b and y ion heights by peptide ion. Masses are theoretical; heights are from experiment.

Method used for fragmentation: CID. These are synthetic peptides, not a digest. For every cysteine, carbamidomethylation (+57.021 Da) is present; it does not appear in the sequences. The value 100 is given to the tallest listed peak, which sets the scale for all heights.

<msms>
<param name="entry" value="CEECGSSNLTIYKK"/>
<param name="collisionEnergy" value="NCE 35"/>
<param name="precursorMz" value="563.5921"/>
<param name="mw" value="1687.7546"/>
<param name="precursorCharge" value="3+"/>
<x>275.208 276.181 290.081 326.705 383.247 419.123 438.271 440.269 483.785 527.301 551.355 555.811 579.154 636.175 652.403 700.348 723.207 764.869 765.487 771.832 810.239 879.530 924.282 966.562 1037.366</x>
<y>3 4 14 6 6 12 13 7 7 20 74 56 3 28 38 100 13 10 18 6 2 4 9 2 1</y>
<assignment>"y2" "y4^2" "b2" "y5^2" "y6^2" "b3" "y3" "y7^2" "y8^2" "y9^2" "y4" "y10^2" "b4" "b5" "y5" "y12^2" "b6" "y13^2" "y6" "b13^2" "b7" "y7" "b8" "y8" "b9"</assignment>
</msms>

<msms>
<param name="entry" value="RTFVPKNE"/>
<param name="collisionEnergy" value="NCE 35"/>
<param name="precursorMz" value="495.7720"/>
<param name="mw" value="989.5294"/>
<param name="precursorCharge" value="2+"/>
<x>244.129 262.103 301.176 365.224 390.198 405.224 422.245 487.251 504.293 586.320 601.346 729.441 834.436</x>
<y>3 20 2 8 3 10 17 100 96 1 3 64 1</y>
<assignment>"y4^2" "y2" "b5^2" "b6^2" "y3" "b3" "b7^2" "y4" "b4" "y5" "b5" "b6" "y7"</assignment>
</msms>

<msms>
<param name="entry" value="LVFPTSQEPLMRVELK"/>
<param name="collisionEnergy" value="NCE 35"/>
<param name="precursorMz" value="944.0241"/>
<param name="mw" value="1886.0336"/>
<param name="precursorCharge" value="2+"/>
<x>360.228 389.239 488.308 621.847 644.409 645.361 665.363 700.374 715.887 749.908 764.414 773.419 775.449 814.429 837.948 870.971 887.482 888.534 902.462 985.586 1112.599 1114.629 1242.688 1243.639 1329.719 1399.740 1430.767 1498.809 1527.820 1627.851 1674.888 1740.935</x>
<y>1 1 4 1 7 2 5 4 3 2 60 5 4 6 100 7 7 3 7 36 2 12 7 6 8 4 4 4 20 13 3 5</y>
<assignment>"b3" "y3" "y4" "y10^2" "y5" "b6" "y11^2" "b12^2" "y12^2" "b13^2" "y13^2" "b7" "y6" "b14^2" "y14^2" "b15^2" "y15^2" "y7" "b8" "y8" "b10" "y9" "y10" "b11" "y11" "b12" "y12" "b13" "y13" "b14" "y14" "b15"</assignment>
</msms>

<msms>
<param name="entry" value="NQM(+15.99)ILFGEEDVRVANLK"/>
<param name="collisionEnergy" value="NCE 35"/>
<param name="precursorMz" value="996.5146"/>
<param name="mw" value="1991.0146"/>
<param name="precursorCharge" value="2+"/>
<x>390.144 616.312 700.446 763.381 799.515 801.946 875.464 914.542 1043.584 1193.514 1229.648 1376.717 1489.801</x>
<y>17 17 33 17 100 17 33 33 17 17 83 50 17</y>
<assignment>"b3" "b5" "y6" "b6" "y7" "y14^2" "y15^2" "y8" "y9" "b10" "y11" "y12" "y13"</assignment>
</msms>